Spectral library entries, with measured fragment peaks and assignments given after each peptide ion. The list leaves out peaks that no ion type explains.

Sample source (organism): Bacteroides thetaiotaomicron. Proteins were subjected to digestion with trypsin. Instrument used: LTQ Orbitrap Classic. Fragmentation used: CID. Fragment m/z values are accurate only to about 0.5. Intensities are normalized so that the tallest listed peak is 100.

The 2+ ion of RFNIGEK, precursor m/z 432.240
717.5  100 <b6>,
423.2  35 <precursor-H2O²⁺>,
588.4  30 <b5>,
718.4  29 <b6 isotope>,
531.4  21 <b4>,
147.1  13 <y1>,
418.3  11 <b3>,
333.2  10 <y3>,
503.4  10 <a4>,
129.0  8 <a1 or y1-H2O>,
258.2  8 <y2-H2O>,
589.4  7 <b5 isotope>,
700.4  5 <b6-NH3>,
707.5  4 <y6>,
446.3  4 <y4>,
532.4  4 <b4 isotope>,
419.4  3 <b3 isotope>,
708.5  1 <y6 isotope>,
701.5  1 <b6-NH3 isotope>,
447.4  1 <y4 isotope>
Assignment confidence: 99%

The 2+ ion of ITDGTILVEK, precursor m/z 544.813
536.0  100 <precursor-H2O²⁺>,
874.5  87 <y8>,
215.1  16 <b2>,
975.6  15 <y9>,
759.5  14 <y7>,
488.4  11 <y4>,
601.4  11 <y5>,
856.5  9 <y8-H2O>,
875.5  8 <y8 isotope>,
375.3  6 <y3>,
702.5  5 <y6>,
276.2  4 <y2>,
813.4  4 <b8>,
696.4  3 <b7-H2O>,
714.5  3 <b7>,
957.6  3 <y9-H2O>,
258.2  3 <y2-H2O>,
942.5  3 <b9>,
330.3  2 <b3>,
976.5  2 <y9 isotope>,
924.5  2 <b9-H2O>,
760.5  2 <y7 isotope>,
943.6  1 <b9 isotope>
Assignment confidence: 99%

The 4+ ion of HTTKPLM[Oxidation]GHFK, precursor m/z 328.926
282.7  100 <y7³⁺>,
423.5  86 <y7²⁺>,
129.0  18 <y1-H2O>,
389.8  14 <b10³⁺>,
234.5  12 <b4²⁺>,
392.8  9 <y10³⁺>,
374.7  9 <y6²⁺>,
450.3  8 <b4-H2O>,
239.3  8 <b2>,
294.2  7 <y2>,
322.2  6 <b3-H2O>,
468.3  6 <b4>,
635.3  5 <y5>,
487.5  4 <y8²⁺>
Assignment confidence: 99%